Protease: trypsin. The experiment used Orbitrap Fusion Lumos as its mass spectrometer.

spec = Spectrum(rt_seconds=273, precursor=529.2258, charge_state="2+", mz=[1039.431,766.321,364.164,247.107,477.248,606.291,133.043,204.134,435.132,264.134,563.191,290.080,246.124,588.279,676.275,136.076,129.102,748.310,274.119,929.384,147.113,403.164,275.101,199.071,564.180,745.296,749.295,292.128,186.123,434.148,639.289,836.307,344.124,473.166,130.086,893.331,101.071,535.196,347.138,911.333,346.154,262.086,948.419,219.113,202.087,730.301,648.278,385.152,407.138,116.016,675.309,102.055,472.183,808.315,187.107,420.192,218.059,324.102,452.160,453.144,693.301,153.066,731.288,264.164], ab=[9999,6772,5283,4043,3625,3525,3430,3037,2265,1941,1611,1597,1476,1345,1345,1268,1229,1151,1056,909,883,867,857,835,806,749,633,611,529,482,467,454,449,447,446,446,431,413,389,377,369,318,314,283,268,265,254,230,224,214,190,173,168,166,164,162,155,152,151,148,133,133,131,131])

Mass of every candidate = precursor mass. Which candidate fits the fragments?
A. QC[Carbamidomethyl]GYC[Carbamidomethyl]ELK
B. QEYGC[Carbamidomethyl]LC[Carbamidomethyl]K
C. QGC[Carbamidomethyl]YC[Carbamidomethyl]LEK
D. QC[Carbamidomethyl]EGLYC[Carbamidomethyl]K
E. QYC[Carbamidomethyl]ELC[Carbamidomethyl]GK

Choice E (QYC[Carbamidomethyl]ELC[Carbamidomethyl]GK).

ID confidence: 0.99
Matched peaks: 766.321 y6, 364.164 y3, 477.248 y4, 606.291 y5, 133.043 imm(C(cam)), 204.134 y2, 435.132 b3-NH3, 264.134 a2, 563.191 b4-H2O, 290.080 int. C[Carbamidomethyl]E, 588.279 y5-H2O, 676.275 b5-H2O, 136.076 imm(Y), 129.102 y1-H2O, 748.310 y6-H2O, 274.119 b2-H2O, 929.384 y7, 147.113 y1, 403.164 int. C[Carbamidomethyl]EL, 275.101 b2-NH3, 564.180 b4-NH3, 749.295 y6-NH3, 292.128 b2, 186.123 y2-H2O, 434.148 b3-H2O, 836.307 b6-H2O, 130.086 y1-NH3, 893.331 b7-H2O, 101.071 a1, 347.138 y3-NH3, 911.333 b7, 346.154 y3-H2O, 262.086 int. C[Carbamidomethyl]E-CO, 385.152 int. C[Carbamidomethyl]EL-H2O, 102.055 imm(E), 187.107 y2-NH3, 218.059 int. C[Carbamidomethyl]G, 324.102 int. YC[Carbamidomethyl], 452.160 b3, 453.144 int. YC[Carbamidomethyl]E